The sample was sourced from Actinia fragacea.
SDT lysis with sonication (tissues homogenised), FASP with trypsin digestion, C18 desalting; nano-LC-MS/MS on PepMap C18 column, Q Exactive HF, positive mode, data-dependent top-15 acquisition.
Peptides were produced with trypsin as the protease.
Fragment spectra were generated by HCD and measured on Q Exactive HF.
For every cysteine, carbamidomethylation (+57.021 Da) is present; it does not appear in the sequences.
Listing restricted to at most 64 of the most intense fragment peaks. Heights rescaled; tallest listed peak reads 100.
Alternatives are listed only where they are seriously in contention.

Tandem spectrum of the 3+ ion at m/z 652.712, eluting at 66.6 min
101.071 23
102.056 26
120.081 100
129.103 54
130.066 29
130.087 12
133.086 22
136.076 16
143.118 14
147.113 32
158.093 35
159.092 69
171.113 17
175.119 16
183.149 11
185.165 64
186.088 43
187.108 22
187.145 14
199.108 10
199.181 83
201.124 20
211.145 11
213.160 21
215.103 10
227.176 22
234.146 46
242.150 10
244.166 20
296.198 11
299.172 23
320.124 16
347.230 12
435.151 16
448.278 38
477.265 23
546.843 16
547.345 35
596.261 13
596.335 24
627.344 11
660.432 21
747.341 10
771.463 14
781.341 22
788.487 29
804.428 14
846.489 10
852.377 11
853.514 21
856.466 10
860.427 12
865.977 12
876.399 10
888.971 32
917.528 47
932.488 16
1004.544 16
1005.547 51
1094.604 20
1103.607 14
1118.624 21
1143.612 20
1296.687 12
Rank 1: IIKLEQQWEQLVTISK (confident)
Formula: C90H150N22O26; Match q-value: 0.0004; Source protein: Spectrin alpha chain, non-erythrocytic 1-like (LOC116308157, A0A6P8J9G7); Location: 1579-1594; Measured neutral mass: 1955.114 Da; Stretches of unproven order: K3-Q7
Peak labels: 199.181 = a2 | 159.092 = immonium W | 129.103 = y1-H2O | 917.528 = y8 | 234.146 = y2 | 448.278 = y4 | 547.345 = y5 | 147.113 = y1 | 788.487 = y7 | 102.056 = immonium E | 101.071 = immonium Q | 227.176 = b2 | 853.514 = b7 | 660.432 = y6 | 771.463 = y7-NH3 | 1103.607 = y9 | 347.230 = y3 | 1296.687 = b10 | 130.087 = y1-NH3 | 856.466 = y14-H2O 2+